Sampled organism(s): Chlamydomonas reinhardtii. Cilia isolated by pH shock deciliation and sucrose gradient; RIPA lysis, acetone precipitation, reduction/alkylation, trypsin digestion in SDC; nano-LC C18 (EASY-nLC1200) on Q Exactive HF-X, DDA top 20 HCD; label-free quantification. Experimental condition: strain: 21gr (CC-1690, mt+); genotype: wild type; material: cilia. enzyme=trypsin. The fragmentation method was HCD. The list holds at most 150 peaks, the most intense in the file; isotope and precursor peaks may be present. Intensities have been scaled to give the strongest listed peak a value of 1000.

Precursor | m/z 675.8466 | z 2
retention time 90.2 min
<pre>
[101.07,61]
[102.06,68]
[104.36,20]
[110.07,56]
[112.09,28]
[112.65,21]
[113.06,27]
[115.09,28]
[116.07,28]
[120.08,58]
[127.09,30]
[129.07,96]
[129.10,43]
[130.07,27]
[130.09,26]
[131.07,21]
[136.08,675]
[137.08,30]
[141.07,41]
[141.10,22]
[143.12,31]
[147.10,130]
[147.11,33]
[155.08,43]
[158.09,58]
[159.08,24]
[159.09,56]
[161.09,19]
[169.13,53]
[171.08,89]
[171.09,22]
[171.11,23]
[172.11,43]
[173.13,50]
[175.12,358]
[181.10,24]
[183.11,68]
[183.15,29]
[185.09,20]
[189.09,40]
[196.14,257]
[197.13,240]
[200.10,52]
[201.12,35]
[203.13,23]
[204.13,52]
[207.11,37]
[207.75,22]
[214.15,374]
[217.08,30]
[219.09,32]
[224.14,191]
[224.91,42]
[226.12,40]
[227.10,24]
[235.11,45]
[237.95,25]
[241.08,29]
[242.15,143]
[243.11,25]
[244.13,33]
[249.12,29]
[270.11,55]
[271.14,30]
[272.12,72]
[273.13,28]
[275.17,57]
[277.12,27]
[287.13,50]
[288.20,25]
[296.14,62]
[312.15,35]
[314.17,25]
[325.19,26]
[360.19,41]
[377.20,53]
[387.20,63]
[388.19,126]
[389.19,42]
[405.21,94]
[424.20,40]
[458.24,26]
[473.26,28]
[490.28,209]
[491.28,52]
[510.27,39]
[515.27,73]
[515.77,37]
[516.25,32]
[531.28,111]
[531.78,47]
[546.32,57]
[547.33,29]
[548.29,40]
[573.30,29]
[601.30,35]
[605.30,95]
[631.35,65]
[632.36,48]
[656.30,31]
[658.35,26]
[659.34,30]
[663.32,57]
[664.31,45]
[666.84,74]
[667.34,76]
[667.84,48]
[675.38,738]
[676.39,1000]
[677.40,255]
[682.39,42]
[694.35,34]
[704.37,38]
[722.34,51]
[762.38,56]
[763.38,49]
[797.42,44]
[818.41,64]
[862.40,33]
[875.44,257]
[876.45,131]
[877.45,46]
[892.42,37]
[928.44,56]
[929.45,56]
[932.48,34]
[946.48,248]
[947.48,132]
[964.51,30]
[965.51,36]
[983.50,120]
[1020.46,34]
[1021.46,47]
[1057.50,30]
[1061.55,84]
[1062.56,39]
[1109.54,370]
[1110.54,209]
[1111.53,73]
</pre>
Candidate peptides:
  QLYAGNVDLAMR	0.99
Molecular formula: C58H95N17O18S | Mass error: +1.8 ppm | Bond coverage: 8 of 11 | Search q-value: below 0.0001
Ion assignments: a1+ 101.07 | Imm-R-NH3 112.09 | AG internal 129.07 | Imm-Y 136.08 | Imm-Y isotope 137.08 | y1-NH3+ 158.09 | y1+ 175.12 | YA-CO internal 207.11 | a2+ 214.15 | b2-H2O+ 224.14 | YA internal 235.11 | b2+ 242.15 | AGN internal 243.11 | GNV internal 271.14 | y3+ 377.20 | b3-H2O+ 387.20 | b3-NH3+ 388.19 | b3+ 405.21 | b4-H2O+ 458.24 | y4-NH3+ 473.26 | y4+ 490.28 | y4+ isotope 491.28 | b5-NH3+ 516.25 | y5+ 605.30 | parent-H2O++ 666.84 | parent-H2O++ isotope 667.34 | parent-H2O++ 2nd isotope 667.84 | y7+ 818.41 | y8+ 875.44 | y8+ isotope 876.45 | y8+ 2nd isotope 877.45 | y9+ 946.48 | y9+ isotope 947.48 | y10+ 1109.54 | y10+ isotope 1110.54
Probably co-isolated: STTPGDFVGTIAGK, 2+, precursor 675.85. Ions: y1+ 147.11 | b2+ 189.09 | y2+ 204.13 | y3+ 275.17 | y6+ 546.32 | b9+ 862.40 | y10+ 964.51